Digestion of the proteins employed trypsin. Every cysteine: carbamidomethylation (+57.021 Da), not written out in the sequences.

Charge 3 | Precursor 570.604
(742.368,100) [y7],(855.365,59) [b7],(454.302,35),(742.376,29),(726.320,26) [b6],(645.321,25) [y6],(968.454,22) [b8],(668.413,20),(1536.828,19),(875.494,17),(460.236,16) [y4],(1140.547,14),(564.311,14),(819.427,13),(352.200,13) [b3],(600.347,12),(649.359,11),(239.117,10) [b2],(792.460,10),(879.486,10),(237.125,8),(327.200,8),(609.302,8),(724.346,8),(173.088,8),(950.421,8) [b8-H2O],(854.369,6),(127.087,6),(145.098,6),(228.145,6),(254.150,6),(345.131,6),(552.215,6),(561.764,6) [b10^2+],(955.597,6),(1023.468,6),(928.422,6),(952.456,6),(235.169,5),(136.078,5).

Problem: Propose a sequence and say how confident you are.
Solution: THLCDVEIPGQGPMR [99%]